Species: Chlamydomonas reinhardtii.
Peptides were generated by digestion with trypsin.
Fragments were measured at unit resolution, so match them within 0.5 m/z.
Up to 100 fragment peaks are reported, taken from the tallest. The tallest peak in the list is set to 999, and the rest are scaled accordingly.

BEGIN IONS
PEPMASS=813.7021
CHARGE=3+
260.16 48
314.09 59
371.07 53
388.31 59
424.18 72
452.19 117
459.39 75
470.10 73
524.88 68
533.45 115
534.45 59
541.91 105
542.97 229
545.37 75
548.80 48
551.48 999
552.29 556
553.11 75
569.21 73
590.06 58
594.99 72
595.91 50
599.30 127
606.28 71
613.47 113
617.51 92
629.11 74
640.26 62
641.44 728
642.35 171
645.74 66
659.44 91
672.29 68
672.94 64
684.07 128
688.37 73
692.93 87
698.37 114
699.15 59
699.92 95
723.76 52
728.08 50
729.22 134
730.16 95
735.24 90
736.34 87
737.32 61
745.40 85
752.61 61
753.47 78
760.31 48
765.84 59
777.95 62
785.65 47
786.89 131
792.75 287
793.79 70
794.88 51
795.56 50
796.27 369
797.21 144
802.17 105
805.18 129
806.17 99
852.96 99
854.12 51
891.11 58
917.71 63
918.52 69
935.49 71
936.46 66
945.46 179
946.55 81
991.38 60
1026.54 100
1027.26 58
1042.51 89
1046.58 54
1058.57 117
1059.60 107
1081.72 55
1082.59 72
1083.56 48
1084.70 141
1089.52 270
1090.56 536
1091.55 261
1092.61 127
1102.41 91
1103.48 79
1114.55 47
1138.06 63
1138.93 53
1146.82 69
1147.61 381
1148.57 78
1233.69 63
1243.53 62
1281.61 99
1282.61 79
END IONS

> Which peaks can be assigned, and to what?
260.16 [y2]; 388.31 [y3]; 459.39 [y4]; 606.28 [y5]; 735.24 [y6]; 935.49 [y8]; 1082.59 [y9]; 541.91 [y9²⁺]; 1042.51 [b9]; 852.96 [b15²⁺]; 1026.54 [b18²⁺]; 1090.56 [b19²⁺]; 599.30 [b5 or y10²⁺]; 1083.56 [y9 M+1]

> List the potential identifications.
1. KVEELDQAEAEDM[+15.9949]EAEM[+15.9949]AQLK [0.99]

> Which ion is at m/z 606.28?
Peak m/z 606.28 -> y5: the last 5 residues (MAQLK), charge 1+.

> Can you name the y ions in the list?
y2, y3, y4, y5, y6, y8 and y9.

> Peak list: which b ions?
b9, b15, b18 and b19.